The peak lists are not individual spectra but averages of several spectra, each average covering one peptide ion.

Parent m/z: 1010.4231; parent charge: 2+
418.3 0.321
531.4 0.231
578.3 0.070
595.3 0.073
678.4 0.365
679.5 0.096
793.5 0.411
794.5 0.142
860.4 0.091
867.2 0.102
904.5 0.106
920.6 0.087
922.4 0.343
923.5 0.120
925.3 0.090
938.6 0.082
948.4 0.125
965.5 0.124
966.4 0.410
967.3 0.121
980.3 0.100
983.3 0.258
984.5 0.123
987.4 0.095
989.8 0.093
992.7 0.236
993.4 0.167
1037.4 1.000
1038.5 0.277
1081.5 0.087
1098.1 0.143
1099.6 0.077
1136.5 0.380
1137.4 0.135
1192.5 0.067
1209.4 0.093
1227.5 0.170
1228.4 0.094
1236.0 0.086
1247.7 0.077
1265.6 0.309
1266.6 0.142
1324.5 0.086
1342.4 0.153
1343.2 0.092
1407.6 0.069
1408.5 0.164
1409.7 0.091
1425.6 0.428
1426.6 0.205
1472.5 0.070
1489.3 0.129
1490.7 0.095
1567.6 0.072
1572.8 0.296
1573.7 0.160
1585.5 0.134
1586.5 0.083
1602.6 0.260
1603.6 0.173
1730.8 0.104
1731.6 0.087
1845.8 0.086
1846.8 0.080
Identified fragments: y(3) +QDR 418.3 | y(4) +I 531.4 | y(5) +F 678.4 | y(6) +D 793.5 | y(7) +E 922.4 | y(8) +D 1037.4 | y(9) +V 1136.5 | y(10) +E 1265.6 | y(11) +C(+57.02) 1425.6 | y(12) +F 1572.8 | y(13)^2 +F 860.4 | b(5) 595.3 | b(8) +C(+57.02)EV 983.3 | b(10) +DE 1227.5 | b(11) +D 1342.4 | b(13) +FI 1602.6 | b(14) +Q 1730.8 | b(15) +D 1845.8 | y(7)-H2O 904.5 | y(10)-H2O 1247.7 | y(11)-H2O 1407.6 | y(11)-NH3 1408.5 | b(5)-NH3 578.3 | b(7)-NH3 867.2 | b(8)-H2O 965.5 | b(8)-NH3 966.4 | b(9)-NH3 1081.5 | b(10)-H2O 1209.4 | b(11)-H2O 1324.5 | b(12)-NH3 1472.5 | b(13)-NH3 1585.5 | y(5) isotope 679.5 | y(6) isotope 794.5 | y(7) isotope 923.5 | b(8)-NH3 isotope 967.3 | y(8) isotope 1038.5 | y(9) isotope 1137.4 | b(10) isotope 1228.4 | y(10) isotope 1266.6 | y(11)-NH3 isotope 1409.7 | y(11) isotope 1426.6 | y(12) isotope 1573.7 | b(13)-NH3 isotope 1586.5 | b(13) isotope 1603.6 | b(15) isotope 1846.8
Best hit: GNEFFC(+57.02)EVDEDFIQDR (99%)
PTMs: carbamidomethylation on C6
Chemical formula: C87H122N22O32S
Theoretical neutral mass: 2018.8316 Da
Matched intensity: 81%
Protein: Casein kinase II subunit beta (ckb1, P40232)
Location: 25-40
Species: Schizosaccharomyces pombe

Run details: Organism of origin: Schizosaccharomyces pombe. The fragmentation method was CID. Fragments were measured at unit resolution, so match them within 0.5 m/z.